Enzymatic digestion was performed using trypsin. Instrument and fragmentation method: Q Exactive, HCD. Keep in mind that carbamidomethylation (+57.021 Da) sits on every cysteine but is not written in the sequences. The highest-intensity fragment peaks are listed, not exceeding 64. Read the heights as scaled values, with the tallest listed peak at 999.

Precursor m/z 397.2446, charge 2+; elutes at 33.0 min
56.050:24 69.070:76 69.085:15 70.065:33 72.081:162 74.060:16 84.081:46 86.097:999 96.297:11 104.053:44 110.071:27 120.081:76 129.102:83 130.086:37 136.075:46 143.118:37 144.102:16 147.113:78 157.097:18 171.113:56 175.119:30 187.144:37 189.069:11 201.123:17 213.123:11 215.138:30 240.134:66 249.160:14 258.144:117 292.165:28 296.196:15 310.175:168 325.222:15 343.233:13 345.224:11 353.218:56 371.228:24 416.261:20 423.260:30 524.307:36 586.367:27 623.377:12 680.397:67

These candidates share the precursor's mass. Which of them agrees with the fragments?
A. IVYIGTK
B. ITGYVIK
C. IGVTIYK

IGVTIYK, choice C. The counts of b and y ions that match are 2 for A, 3 for B and 8 for C.

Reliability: 0.99
Peak assignments: y1 147.113; y2 310.175; y3 423.260; y4 524.307; y5 623.377; y6 680.397; b2 171.113; b4 371.228; y1-H2O 129.102; y1-NH3 130.086; y2-H2O 292.165; b4-H2O 353.218; a2 143.118; a4 343.233; internal GV 157.097; internal TI-CO 187.144; internal VT 201.123; internal TI 215.138; internal GVT-H2O 240.134; internal GVT 258.144; V immonium 72.081; T immonium 74.060; K-NH3 immonium 84.081; L/I immonium 86.097; Y immonium 136.075